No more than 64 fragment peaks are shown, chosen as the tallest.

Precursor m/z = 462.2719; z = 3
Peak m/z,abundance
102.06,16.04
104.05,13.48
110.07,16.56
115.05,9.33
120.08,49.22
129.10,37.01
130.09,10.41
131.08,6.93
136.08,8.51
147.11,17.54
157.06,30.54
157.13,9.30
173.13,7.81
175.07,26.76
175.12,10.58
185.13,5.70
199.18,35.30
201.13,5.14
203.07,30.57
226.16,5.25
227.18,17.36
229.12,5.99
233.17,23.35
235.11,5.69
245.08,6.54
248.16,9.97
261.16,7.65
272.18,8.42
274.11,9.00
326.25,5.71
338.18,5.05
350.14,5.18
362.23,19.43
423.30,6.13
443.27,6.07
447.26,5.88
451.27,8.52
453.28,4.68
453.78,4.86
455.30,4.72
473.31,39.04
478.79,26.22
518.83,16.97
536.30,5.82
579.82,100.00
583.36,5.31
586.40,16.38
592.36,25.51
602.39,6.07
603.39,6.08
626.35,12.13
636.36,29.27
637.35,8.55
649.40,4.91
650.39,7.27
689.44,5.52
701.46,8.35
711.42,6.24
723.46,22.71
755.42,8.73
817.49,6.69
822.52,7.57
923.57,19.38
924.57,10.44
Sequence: IISDALAEQIRR - secure, 99%
Modifications: none; Theoretical neutral mass: 1383.7834 Da; Precursor mass error: +7.5 ppm; Intensity explained: 29%; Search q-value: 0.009; Source protein: DUF445 domain-containing protein (SAMN02745219_01393, A0A1M6F7N8); Residues: 111-122; Observed mass: 1383.794 Da; Order not shown by the fragments: L6-R11
Annotated peaks:
ion	m/z
y(1) +R	175.12
y(7)++	443.27
y(8)++ +A	478.79
y(9)++ +D	536.30
y(10)++ +S	579.82
y(11)++ +I	636.36
b(2) +II	227.18
y(6)-NH3	755.42
a(2)	199.18
int(SDA)	274.11
imm. E	102.06
Another precursor seems to contribute: SDFITVHLPKTK, charge 3, m/z 462.60; its peaks: y(1) 147.11, b(2) 203.07, y(2) 248.16, b(3) 350.14, y(4) 473.31, y(5) 586.40, y(6) 723.46, y(7) 822.52, y(8) 923.57

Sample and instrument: This sample is of Desulfofundulus sp. TPOSR origin. Conditions of this sample: strain: TPOSR (DSM 110707); genome: GCF_011393055.1; material: cells; treatment: lactate (20 mM) as electron donor; time: mid-exponential phase. The protease here was trypsin. Fragmentation was carried out by HCD, with Orbitrap Exploris 480 as the instrument.